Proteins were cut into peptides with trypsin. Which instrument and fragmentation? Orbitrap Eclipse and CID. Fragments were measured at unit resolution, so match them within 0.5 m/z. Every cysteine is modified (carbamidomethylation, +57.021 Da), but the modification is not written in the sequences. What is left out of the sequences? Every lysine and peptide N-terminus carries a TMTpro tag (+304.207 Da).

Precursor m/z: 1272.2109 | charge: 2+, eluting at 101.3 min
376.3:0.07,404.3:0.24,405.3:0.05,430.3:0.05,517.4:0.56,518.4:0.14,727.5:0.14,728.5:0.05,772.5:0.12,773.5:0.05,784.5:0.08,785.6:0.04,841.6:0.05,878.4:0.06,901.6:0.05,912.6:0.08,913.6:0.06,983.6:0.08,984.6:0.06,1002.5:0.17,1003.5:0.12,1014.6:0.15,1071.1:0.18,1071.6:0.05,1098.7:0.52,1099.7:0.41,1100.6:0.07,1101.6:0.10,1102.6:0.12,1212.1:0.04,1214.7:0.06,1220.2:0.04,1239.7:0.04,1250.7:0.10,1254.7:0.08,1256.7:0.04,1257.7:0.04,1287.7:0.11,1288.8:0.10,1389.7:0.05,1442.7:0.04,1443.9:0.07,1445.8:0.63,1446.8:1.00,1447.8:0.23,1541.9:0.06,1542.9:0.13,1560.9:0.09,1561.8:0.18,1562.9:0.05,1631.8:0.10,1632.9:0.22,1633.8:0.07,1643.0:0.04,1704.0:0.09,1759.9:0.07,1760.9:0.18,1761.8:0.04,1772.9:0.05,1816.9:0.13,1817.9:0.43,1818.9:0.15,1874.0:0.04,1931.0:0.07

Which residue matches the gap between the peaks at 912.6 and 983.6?
The peaks are 71.0 apart, matching alanine (A) with residue mass 71.0.

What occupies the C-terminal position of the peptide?
Arginine, symbol R.

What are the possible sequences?
VLPLGGAADGTWVTETAAVAALR (very high)

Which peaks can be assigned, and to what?
430.3 (y4); 772.5 (y8); 901.6 (y9); 1002.5 (y10); 1101.6 (y11); 1287.7 (y12); 1445.8 (y14); 1560.9 (y15); 1631.8 (y16); 1759.9 (y18); 1816.9 (y19); 404.3 (b1); 517.4 (b2); 727.5 (b4); 784.5 (b5); 841.6 (b6); 912.6 (b7); 983.6 (b8); 1098.7 (b9); 1256.7 (b11); 1442.7 (b12); 1541.9 (b13); 1643.0 (b14); 1542.9 (y15-H2O); 1239.7 (b11-NH3); 376.3 (a1); 405.3 (b1 iso1); 518.4 (b2 iso1); 728.5 (b4 iso1); 773.5 (y8 iso1); 785.6 (b5 iso1); 1003.5 (y10 iso1); 1099.7 (b9 iso1); 1257.7 (b11 iso1); 1288.8 (y12 iso1)

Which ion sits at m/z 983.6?
The peak at m/z 983.6 belongs to b8, i.e. the first 8 residues (VLPLGGAA), charge 1+.

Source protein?
Nucleopolyhedrovirus P10 family protein (KY5_1754, A0A291Q591), residues 19 to 41.

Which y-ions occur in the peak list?
y4, y8, y9, y10, y11, y12, y14, y15, y16, y18 and y19.

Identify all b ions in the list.
b1, b2, b4, b5, b6, b7, b8, b9, b11, b12, b13 and b14.